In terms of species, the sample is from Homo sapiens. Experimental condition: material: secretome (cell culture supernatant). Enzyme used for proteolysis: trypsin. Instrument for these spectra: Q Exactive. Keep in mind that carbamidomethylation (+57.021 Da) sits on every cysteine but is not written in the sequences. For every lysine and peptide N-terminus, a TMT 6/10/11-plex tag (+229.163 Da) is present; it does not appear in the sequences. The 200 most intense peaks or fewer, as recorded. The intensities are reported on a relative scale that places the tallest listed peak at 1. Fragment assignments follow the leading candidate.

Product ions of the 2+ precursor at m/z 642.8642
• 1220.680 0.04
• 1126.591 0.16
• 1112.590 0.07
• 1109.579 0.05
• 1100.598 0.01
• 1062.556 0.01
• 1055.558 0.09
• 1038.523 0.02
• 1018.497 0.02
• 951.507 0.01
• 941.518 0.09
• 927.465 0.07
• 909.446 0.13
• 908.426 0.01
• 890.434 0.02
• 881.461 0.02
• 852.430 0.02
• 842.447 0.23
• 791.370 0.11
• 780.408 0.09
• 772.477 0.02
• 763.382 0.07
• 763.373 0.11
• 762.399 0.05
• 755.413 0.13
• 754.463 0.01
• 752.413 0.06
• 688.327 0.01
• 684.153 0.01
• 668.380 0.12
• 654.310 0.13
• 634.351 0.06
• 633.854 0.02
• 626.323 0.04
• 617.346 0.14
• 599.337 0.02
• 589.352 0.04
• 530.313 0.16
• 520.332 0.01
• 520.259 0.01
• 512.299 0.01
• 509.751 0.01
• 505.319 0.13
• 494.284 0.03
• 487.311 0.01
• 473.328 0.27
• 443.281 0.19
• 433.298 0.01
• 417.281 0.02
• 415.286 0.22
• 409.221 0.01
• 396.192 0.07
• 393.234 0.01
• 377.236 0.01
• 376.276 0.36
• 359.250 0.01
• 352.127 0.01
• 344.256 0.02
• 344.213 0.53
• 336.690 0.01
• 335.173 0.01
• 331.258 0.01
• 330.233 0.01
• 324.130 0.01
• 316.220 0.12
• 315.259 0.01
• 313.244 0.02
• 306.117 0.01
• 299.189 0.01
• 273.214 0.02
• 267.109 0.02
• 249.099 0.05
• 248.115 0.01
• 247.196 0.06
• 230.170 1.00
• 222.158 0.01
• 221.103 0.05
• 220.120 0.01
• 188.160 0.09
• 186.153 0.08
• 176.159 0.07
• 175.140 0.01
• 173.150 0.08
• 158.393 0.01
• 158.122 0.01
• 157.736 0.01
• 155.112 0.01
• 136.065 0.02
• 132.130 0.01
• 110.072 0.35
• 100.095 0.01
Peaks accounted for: 376.276 y1 +K, 505.319 y2 +E, 668.380 y3 +Y, 755.413 y4 +S, 842.447 y5 +S, 941.518 y6 +V, 344.213 b1 +N, 443.281 b2 +V, 530.313 b3 +S, 617.346 b4 +S, 780.408 b5 +Y, 909.446 b6 +E, 359.250 y1-NH3, 487.311 y2-H2O, 512.299 b3-H2O, 599.337 b4-H2O, 762.399 b5-H2O, 763.382 b5-NH3, 316.220 a1, 415.286 a2, 589.352 a4, 752.413 a5, 881.461 a6, 633.854 precursor-H2O²⁺, 634.351 precursor-NH3²⁺, 230.170 cleaved tag
Rank 1: NVSSYEK
Assignment confidence: high
PTMs: only the fixed ones
Formula: C51[13C]8H95N11[15N]2O18
Precursor mass error: +0.9 ppm
Intensity explained: 60%
Bond coverage: 6 of 6
Organism: Homo sapiens
Observed mass: 1283.714 Da